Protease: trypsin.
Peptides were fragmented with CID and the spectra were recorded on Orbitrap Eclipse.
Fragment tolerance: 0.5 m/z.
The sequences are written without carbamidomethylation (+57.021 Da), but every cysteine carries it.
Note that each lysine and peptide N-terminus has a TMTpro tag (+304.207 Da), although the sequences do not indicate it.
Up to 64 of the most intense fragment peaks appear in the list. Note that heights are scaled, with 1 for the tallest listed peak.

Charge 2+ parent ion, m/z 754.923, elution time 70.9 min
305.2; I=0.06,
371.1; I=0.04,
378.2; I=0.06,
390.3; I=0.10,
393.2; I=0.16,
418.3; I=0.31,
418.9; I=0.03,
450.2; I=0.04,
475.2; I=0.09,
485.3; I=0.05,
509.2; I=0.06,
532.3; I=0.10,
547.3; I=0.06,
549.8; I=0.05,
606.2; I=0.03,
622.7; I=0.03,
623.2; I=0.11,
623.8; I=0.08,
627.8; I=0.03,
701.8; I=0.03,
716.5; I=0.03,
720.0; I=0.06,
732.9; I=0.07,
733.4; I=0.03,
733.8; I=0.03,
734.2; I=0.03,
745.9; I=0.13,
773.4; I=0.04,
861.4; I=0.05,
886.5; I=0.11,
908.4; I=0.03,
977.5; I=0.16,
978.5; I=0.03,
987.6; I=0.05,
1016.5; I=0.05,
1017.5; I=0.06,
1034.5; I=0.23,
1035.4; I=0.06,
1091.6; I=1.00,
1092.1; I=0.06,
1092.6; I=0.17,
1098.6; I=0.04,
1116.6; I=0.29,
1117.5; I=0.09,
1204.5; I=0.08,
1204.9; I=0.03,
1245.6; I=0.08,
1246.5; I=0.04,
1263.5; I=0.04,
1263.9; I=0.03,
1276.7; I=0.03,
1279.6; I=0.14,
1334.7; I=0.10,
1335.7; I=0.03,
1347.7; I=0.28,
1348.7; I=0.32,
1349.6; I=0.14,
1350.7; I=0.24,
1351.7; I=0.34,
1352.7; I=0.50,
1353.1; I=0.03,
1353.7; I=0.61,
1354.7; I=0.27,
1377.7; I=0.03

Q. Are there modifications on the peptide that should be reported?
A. None.

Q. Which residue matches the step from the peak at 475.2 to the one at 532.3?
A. A difference of 57.1 is observed; it matches glycine (G), residue mass 57.0.

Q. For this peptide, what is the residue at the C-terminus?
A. Arginine [R].

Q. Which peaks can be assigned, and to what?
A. 393.2: y3; 623.2: y5; 977.5: y9; 1034.5: y10; 1091.6: y11; 418.3: b1; 475.2: b2; 532.3: b3; 716.5: b5; 773.4: b6; 886.5: b7; 987.6: b8; 1116.6: b9; 1263.5: b10; 1334.7: b11; 606.2: y5-NH3; 1016.5: y10-H2O; 1017.5: y10-NH3; 1098.6: b9-H2O; 1245.6: b10-H2O; 390.3: a1; 745.9: parent-H2O++; 978.5: y9 13C; 1035.4: y10 13C; 1117.5: b9 13C; 1246.5: b10-H2O 13C; 1335.7: b11 13C

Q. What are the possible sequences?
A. IGGPSGITEFAR
P(correct): 99%
Other contenders: n/a